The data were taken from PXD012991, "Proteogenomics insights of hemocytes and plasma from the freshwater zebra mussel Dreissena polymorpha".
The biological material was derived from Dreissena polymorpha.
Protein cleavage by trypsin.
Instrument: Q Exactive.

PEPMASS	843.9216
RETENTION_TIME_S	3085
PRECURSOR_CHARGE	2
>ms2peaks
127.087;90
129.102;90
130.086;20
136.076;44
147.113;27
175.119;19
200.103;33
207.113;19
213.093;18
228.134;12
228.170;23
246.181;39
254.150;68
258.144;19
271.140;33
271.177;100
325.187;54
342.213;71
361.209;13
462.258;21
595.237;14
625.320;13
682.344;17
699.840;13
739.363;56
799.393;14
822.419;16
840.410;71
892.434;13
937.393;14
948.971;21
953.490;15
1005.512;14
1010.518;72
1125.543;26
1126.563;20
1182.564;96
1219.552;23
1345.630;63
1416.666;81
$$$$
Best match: VK(+43.01)AYGDGLTGGYTDVK
Match probability: 85%
Modifications: carbamylation on K2
Molecular formula: C74H115N19O26
Precursor error: +1.5 ppm
Matched intensity: 73%
Source protein: Uncharacterized protein (DPMN_118122, A0A9D4JN80)
Protein's organism: Dreissena polymorpha
Order not shown by the fragments: V1-K2
Fragment matches: y1-18 129.102; y1-17 130.086; immonium Y 136.076; y1 147.113; y2-18 228.170; y2 246.181; b2-17 254.150; b2 271.177; b3-17 325.187; b3 342.213; y3 361.209; y4 462.258; y5 625.320; y6 682.344; y7 739.363; y8 840.410; y9 953.490; y10 1010.518; y11 1125.543; y12 1182.564; y13 1345.630; y14 1416.666